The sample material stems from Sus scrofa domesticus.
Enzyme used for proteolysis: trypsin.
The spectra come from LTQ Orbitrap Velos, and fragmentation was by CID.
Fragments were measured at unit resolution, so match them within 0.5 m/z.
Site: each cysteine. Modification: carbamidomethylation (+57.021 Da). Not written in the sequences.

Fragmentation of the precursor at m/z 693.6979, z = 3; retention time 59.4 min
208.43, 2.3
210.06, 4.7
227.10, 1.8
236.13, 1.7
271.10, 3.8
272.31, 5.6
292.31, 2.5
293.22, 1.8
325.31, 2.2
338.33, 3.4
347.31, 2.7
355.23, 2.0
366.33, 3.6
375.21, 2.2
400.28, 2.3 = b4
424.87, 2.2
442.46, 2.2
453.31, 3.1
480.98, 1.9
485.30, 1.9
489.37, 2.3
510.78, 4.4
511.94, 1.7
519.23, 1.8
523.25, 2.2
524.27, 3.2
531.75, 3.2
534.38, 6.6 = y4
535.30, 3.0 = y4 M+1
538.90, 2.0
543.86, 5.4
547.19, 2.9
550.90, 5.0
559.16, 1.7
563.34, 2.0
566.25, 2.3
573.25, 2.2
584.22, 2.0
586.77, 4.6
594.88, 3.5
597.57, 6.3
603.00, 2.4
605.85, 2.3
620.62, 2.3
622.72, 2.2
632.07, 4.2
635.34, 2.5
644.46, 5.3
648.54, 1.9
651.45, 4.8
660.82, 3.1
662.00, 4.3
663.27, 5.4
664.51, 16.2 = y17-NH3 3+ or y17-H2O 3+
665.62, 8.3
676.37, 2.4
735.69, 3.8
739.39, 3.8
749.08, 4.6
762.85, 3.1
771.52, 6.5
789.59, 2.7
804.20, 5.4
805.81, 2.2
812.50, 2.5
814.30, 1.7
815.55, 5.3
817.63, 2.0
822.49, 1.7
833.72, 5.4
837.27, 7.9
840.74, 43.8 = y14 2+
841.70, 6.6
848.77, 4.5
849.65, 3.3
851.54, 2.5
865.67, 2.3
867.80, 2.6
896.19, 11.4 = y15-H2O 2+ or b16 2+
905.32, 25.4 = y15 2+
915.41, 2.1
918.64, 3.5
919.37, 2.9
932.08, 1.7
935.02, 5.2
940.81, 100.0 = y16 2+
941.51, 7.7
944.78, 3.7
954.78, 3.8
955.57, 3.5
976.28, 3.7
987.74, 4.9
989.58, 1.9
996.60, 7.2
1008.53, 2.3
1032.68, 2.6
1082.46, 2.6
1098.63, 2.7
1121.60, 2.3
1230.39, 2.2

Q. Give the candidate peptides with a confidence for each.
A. AQAEPLLYETDKGEVFLR
Confidence in the match: 0.99

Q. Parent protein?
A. Schlafen like 1 (A0A4X1W6J4), residues 328 to 345 (other genes whose proteins hold it: 5).